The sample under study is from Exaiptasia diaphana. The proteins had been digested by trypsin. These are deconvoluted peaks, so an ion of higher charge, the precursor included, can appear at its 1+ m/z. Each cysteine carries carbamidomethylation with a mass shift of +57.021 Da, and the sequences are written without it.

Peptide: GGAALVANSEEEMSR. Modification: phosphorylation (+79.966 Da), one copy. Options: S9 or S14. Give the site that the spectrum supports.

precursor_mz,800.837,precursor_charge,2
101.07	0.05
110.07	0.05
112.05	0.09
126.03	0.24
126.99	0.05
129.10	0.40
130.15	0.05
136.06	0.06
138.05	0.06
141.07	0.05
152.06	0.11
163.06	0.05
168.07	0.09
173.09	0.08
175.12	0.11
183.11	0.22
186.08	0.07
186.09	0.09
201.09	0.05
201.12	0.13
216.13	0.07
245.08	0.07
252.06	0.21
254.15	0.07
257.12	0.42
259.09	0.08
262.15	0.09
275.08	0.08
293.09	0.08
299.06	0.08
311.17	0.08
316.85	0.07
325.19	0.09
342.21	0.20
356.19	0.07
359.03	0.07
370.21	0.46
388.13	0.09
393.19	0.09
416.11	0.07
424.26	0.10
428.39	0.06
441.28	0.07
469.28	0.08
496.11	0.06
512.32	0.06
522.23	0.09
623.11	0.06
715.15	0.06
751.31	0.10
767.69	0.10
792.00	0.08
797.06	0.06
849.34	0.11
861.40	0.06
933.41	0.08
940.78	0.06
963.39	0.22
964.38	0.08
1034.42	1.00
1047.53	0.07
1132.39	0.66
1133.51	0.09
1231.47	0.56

The signal assigned to y2 at 262.15, y3 at 393.19 and y4 at 522.23 is compatible with S9 and not with S14. The modification lies on S9, hence GGAALVANS(ph)EEEMSR.

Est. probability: 0.99
Annotation:
- 175.12: y1 +R
- 262.15: y2 +S
- 393.19: y3 +M
- 522.23: y4 +E
- 1132.39: y9
- 1231.47: y10 +V
- 186.09: b3 +GGA
- 257.12: b4 +A
- 370.21: b5 +L
- 469.28: b6 +V
- 849.34: y7-H3PO4
- 963.39: y8-H3PO4
- 1034.42: y9-H3PO4
- 342.21: a5
- 441.28: a6
- 259.09: internal EE
- 388.13: internal EEE